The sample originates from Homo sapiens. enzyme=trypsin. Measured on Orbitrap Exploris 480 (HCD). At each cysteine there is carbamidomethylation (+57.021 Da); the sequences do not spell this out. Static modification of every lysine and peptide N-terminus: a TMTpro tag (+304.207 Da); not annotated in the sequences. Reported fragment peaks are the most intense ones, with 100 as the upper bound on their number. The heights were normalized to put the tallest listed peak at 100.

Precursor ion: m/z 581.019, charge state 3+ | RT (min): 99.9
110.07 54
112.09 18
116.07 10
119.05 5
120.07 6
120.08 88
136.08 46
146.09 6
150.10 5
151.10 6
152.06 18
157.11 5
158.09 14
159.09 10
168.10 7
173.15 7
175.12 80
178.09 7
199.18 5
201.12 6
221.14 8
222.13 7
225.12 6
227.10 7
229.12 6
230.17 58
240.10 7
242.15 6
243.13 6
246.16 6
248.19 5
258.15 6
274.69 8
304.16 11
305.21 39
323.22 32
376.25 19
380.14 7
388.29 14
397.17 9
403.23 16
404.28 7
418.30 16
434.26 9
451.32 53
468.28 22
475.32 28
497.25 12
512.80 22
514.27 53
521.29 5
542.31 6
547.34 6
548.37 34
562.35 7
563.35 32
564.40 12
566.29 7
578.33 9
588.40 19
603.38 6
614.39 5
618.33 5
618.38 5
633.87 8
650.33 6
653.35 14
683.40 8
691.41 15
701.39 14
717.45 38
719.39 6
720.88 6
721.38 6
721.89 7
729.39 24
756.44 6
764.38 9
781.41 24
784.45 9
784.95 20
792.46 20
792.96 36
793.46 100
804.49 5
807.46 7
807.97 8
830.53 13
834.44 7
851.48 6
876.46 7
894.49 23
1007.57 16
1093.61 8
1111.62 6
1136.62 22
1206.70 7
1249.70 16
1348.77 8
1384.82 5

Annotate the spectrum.
175.12 -> y1, 514.27 -> y5, 305.21 -> whole tag, 717.45 -> b4, 475.32 -> b2, 781.41 -> y7-NH3, 894.49 -> y8-NH3, 512.80 -> y9++, 1136.62 -> y10-NH3, 376.25 -> b1, 588.40 -> b3, 112.09 -> immonium R-NH3, 1249.70 -> y11-NH3, 1007.57 -> y9-NH3, 653.35 -> y6-NH3, 158.09 -> y1-NH3, 830.53 -> b5, 497.25 -> y5-NH3, 1348.77 -> y12-NH3, 633.87 -> y11++, 683.40 -> y12++, 246.16 -> y2, 614.39 -> b8++, 157.11 -> y1-H2O

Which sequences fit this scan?
AVLELLQRPGNAR (99%)

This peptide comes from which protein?
Arf-GAP with dual PH domain-containing protein 1 (ADAP1, O75689), residues 8 to 20.

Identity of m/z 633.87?
The ion at m/z 633.87 is y11++, corresponding to the last 11 residues (LELLQRPGNAR), charge 2+.

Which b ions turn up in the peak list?
b1, b2, b3, b4, b5 and b8.

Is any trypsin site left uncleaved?
The peptide contains none.